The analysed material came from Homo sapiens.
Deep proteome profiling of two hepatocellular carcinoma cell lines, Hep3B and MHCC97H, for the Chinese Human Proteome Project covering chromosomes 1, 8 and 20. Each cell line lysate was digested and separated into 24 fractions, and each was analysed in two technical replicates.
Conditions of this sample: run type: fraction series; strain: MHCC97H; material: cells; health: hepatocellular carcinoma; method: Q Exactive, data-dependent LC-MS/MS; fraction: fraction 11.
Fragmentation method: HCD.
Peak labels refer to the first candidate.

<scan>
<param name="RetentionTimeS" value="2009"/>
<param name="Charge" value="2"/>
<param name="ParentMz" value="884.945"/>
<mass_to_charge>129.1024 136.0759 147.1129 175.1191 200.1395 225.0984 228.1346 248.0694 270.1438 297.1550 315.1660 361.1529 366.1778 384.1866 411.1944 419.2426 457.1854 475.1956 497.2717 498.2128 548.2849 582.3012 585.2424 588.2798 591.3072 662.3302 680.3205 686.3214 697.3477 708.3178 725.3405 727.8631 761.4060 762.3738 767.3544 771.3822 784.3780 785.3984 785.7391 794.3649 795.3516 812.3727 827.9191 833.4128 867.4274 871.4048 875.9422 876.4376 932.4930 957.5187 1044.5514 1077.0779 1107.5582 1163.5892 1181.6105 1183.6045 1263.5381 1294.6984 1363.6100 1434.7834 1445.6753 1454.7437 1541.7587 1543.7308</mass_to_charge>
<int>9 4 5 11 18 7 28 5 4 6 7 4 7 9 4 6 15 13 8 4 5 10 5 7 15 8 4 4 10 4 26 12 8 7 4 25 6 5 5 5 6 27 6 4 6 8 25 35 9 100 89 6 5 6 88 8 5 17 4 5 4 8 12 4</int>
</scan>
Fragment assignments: 175.1191 (y1 +R); 419.2426 (y3 +LM); 548.2849 (y4 +E); 662.3302 (y5 +N); 761.4060 (y6 +V); 957.5187 (y8 +PV); 1044.5514 (y9 +S); 1181.6105 (y10 +H); 591.3072 (y10(2+)); 1294.6984 (y11 +I); 1454.7437 (y12 +C(cam)); 727.8631 (y12(2+)); 1541.7587 (y13 +S); 771.3822 (y13(2+)); 827.9191 (y14(2+) +L); 228.1346 (b2 +NL); 315.1660 (b3 +S); 475.1956 (b4 +C(cam)); 588.2798 (b5 +I); 725.3405 (b6 +H); 812.3727 (b7 +S); 1107.5582 (b10 +PVV); 1163.5892 (y10-18); 582.3012 (y10-18(2+)); 762.3738 (y13-18(2+)); 297.1550 (b3-18); 457.1854 (b4-18); 708.3178 (b6-17); 794.3649 (b7-18); 795.3516 (b7-17); 200.1395 (a2); 697.3477 (a6); 784.3780 (a7); 875.9422 (prec-18(2+)); 876.4376 (prec-17(2+)); 225.0984 (internal-HS); 248.0694 (internal-SC(cam)); 361.1529 (internal-LSC(cam)); 498.2128 (internal-SC(cam)IH)
Peptide: NLSC(cam)IHSPVVNELMR
Confidence: 0.99
Calculated mass: 1767.8760 Da
Bonds covered: 12 of 14
Protein match: Nucleolar protein 58 (NOP58, Q9Y2X3)
Location: 103-117
Protein's organism: Homo sapiens
Observed mass: 1767.875 Da
Stretches of unproven order: P8-V9, L13-M14